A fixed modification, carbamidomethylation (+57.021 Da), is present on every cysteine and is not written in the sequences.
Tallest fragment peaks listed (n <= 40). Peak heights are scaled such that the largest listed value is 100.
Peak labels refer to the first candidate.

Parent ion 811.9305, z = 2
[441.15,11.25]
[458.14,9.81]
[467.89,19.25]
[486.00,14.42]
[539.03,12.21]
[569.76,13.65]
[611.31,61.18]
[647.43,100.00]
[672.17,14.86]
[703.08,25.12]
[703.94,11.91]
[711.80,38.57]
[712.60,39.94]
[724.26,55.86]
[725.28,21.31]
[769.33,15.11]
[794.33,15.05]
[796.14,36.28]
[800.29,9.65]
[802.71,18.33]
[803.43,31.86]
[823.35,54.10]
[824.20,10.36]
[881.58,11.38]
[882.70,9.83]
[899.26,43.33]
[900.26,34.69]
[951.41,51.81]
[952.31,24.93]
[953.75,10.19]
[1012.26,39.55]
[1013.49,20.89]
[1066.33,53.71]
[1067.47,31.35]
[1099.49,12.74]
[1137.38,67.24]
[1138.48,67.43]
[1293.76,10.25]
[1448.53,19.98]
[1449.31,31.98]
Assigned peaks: 611.31 [y5], 724.26 [y6], 823.35 [y7], 951.41 [y8], 1066.33 [y9], 1137.38 [y10], 647.43 [y12^2], 711.80 [y13^2], 486.00 [b5], 672.17 [b7], 800.29 [b8], 899.26 [b9], 1012.26 [b10], 1099.49 [b11], 1448.53 [b14], 467.89 [b5-H2O], 539.03 [b6-H2O], 458.14 [a5], 802.71 [p-H2O^2], 725.28 [y6 M+1], 824.20 [y7 M+1], 952.31 [y8 M+1], 1067.47 [y9 M+1]
First choice: SLEGVADKVISYADR
Estimated confidence: near certain, 99%
Molecular formula: C70H115N19O25
Mass error: +9.4 ppm
Backbone bonds with an ion: 10 of 14
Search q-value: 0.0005
Protein: Protein translocase subunit SecA (secA, A0A2T5IMH3)
Species: Trichococcus patagoniensis
Precursor neutral mass: 1621.846 Da

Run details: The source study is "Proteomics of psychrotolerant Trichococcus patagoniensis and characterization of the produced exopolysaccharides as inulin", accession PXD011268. Sample origin: Trichococcus patagoniensis. The proteins were cleaved with trypsin. Spectra from LTQ Orbitrap, fragmentation method CID. Expect fragment mass errors of up to 0.5 m/z.